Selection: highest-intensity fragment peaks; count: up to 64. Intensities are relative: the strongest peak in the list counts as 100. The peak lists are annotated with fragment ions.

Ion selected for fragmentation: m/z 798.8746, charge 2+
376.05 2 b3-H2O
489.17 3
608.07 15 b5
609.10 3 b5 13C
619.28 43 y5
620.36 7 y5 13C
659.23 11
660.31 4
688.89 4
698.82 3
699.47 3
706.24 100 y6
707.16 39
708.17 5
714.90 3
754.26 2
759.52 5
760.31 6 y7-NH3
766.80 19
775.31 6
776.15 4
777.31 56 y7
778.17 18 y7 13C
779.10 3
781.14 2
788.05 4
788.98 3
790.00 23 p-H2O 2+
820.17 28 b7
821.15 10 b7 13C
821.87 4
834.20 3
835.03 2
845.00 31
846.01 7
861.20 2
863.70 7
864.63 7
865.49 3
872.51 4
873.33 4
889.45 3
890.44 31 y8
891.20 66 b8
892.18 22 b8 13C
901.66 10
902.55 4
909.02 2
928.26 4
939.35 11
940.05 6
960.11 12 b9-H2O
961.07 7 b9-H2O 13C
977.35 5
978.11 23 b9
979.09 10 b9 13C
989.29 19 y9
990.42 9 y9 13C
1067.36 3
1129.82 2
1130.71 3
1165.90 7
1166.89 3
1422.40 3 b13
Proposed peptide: MDFDVVIASPDTMR
Posterior probability: 90%
Other candidates: none close
Modifications: none
Molecular formula: C68H109N17O23S2
Bonds covered: 6 of 13
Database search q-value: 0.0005
From protein: Large ribosomal subunit protein uL1 (rplA, B2UF70)
Order not fixed by the main ion series: M1-V5, P10-M13

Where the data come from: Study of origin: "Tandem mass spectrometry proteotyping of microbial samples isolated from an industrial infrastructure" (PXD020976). Enzyme: trypsin. Instrument | LTQ Orbitrap. Fragments were measured at unit resolution, so match them within 0.5 m/z.